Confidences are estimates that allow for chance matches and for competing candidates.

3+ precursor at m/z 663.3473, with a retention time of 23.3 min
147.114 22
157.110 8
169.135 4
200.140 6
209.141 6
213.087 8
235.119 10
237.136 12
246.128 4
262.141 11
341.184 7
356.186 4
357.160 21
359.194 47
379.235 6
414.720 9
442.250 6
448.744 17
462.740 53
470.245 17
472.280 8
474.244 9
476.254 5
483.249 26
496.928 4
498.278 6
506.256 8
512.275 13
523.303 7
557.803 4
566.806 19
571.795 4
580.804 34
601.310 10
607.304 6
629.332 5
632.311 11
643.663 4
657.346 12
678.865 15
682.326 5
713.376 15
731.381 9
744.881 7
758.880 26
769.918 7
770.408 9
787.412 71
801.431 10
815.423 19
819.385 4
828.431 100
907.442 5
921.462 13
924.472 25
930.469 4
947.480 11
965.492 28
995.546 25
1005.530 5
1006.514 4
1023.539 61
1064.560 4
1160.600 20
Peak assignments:
147.114 y1
262.141 y2
359.194 y3
472.280 y4
632.311 y5
731.381 y6
828.431 y7
414.720 y7^2
965.492 y8
483.249 y8^2
1064.560 y9
601.310 y10^2
787.412 b7
924.472 b8
462.740 b8^2
1023.539 b9
512.275 b9^2
1160.600 b10
580.804 b10^2
629.332 b11^2
678.865 b12^2
758.880 b13^2
815.423 b14^2
921.462 b16^2
341.184 y3-H2O
947.480 y8-H2O
474.244 y8-H2O^2
237.136 b2-NH3
907.442 b8-NH3
1005.530 b9-H2O
1006.514 b9-NH3
571.795 b10-H2O^2
995.546 a9
657.346 p-H2O^3
213.087 int(PD)
235.119 int(HP)
357.160 int(PVC[Carbamidomethyl])
470.245 int(PVC[Carbamidomethyl]L)
682.326 int(PVC[Carbamidomethyl]LPD)
ID: RPIAFSDHVHPVC[Carbamidomethyl]LPDK (prob. 0.99)
Elemental formula: C89H138N26O24S
Calculated monoisotopic mass: 1987.0098 Da
Precursor error: +5.2 ppm
Cleavages seen: 10 of 16
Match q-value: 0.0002
Source protein: Prothrombin (F2, F7BFJ1)
Protein positions: 470-486
Protein's organism: Equus caballus
Stretches of unproven order: R1-D7

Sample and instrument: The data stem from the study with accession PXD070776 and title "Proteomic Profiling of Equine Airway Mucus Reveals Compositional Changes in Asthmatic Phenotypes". Sample source (organism): Equus caballus. Sample details: material: airway mucus from bronchoalveolar lavage fluid; extract: Alcian Blue precipitated mucus pellet, FASP tryptic digest. Proteins were subjected to digestion with trypsin. The measurements used Q Exactive HF as the mass spectrometer and HCD for fragmentation.